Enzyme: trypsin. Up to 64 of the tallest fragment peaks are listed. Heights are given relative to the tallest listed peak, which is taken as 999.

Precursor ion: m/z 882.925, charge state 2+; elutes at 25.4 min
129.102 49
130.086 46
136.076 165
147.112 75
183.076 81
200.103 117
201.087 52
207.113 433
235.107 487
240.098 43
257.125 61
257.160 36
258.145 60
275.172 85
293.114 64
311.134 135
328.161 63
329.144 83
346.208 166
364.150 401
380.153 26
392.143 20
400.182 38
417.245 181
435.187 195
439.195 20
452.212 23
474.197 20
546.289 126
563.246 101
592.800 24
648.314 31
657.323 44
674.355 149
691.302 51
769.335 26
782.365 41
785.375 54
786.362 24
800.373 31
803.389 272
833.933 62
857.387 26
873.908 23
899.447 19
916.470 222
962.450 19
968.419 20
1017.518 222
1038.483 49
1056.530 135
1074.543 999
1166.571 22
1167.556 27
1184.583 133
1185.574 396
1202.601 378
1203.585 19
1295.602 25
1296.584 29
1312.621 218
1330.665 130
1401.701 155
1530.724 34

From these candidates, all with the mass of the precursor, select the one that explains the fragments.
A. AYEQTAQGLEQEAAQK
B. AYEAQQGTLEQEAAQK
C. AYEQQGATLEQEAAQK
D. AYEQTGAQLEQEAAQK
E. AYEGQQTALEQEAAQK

Answer: B
The matched b and y ions number 13 for A, 20 for B, 14 for C, 13 for D and 13 for E.

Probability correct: 99%
Fragment matches: y1 +K 147.112, y2 +Q 275.172, y3 +A 346.208, y4 +A 417.245, y5 +E 546.289, y6 +Q 674.355, y7 +E 803.389, y8 +L 916.470, y9 +T 1017.518, y10 +G 1074.543, y11 +Q 1202.601, y12 +Q 1330.665, y13 +A 1401.701, y14 +E 1530.724, b2 +AY 235.107, b3 +E 364.150, b4 +A 435.187, b5 +Q 563.246, b6 +Q 691.302, b9 +GTL 962.450, y1-18 129.102, y1-17 130.086, y2-18 257.160, y2-17 258.145, y6-17 657.323, y7-18 785.375, y7-17 786.362, y8-17 899.447, y10-18 1056.530, y11-18 1184.583, y11-17 1185.574, y11-18^2+ 592.800, a2 207.113, prec-18^2+ 873.908, EA-18 internal 183.076, AQ internal 200.103, EA internal 201.087, QQ internal 257.125, YE internal 293.114, EAQ-18 internal 311.134, AQQ internal 328.161, EAQ internal 329.144, QEAA internal 400.182, immonium Y 136.076